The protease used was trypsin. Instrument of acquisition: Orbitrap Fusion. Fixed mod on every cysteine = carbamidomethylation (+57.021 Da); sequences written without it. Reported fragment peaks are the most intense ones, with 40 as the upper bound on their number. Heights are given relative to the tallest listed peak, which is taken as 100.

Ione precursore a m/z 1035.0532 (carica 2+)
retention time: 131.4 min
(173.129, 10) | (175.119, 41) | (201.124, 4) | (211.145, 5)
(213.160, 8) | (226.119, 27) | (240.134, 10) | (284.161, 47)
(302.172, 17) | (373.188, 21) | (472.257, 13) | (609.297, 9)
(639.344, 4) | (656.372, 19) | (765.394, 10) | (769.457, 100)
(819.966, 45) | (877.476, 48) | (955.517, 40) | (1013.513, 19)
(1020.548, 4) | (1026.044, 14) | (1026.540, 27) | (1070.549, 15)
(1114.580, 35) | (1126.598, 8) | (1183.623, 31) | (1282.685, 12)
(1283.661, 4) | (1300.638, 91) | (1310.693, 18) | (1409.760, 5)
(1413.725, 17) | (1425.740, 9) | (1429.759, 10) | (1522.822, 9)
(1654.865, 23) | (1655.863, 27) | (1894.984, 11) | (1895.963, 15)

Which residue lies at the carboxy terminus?
It is arginine (R).

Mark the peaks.
y1 +R = 175.119, y6 = 656.372, y7 +L = 769.457, y9 +AD = 955.517, y10 +D = 1070.549, y11 +I = 1183.623, y15++ = 819.966, y16++ +D = 877.476, b2 +SL = 201.124, b10 = 1114.580, b12 +AD = 1300.638, b13 +L = 1413.725, b18 = 1894.984, y6-NH3 = 639.344, y14-NH3 = 1522.822, a2 = 173.129, parent-H2O++ = 1026.044, parent-NH3++ = 1026.540, internal-LP = 211.145, internal-VL = 213.160, internal-PAA = 240.134

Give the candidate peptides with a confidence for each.
SLDDVLSRIDADLPAAIER (90%)